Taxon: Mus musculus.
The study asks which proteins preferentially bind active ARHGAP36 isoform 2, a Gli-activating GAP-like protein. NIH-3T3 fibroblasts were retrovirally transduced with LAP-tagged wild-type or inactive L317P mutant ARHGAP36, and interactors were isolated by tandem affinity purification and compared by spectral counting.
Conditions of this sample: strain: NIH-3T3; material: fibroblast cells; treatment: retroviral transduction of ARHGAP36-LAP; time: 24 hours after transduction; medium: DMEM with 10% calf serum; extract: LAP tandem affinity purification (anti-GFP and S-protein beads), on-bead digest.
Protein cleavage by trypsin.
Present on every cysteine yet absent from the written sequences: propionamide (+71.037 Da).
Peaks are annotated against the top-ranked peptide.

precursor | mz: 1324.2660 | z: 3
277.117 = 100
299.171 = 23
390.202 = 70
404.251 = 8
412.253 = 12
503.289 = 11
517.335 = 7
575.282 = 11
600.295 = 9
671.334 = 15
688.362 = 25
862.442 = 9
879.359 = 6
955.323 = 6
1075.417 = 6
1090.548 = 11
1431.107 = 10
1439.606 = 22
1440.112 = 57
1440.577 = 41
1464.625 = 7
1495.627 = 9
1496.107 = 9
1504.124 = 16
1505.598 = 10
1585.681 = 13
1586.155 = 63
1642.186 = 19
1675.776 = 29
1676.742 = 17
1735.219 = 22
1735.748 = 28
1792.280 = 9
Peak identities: y3 404.25; y4 517.34; y7 862.44; y9 1090.55; y14 1675.78; y23++ 1439.61; y24++ 1504.12; y25++ 1585.68; b2 277.12; b3 390.20; b4 503.29; b6 688.36; y23-NH3++ 1431.11; y24-NH3++ 1495.63; b5-NH3 600.30; b6-NH3 671.33; int INA 299.17; int IINA 412.25; y23++ isotope 1440.11
Best candidate: FEIINAIYEPTEEECEWKPDEEDEVSEELKEK 90%
Mods: only the fixed ones | Formula: C174H260N38O66S | Precursor mass error: -2.9 ppm | Cleavages seen: 12 of 31 | Protein match: Nucleosome assembly protein 1-like 1 (Nap1l1, P28656) | Protein positions: 118-149 | Protein's organism: Mus musculus | Measured neutral mass: 3969.776 Da | Order not fixed by the main ion series: F1-E2, N5-A6, P10-K18, P19-D23, E24-V25, S26-E28, K30-K32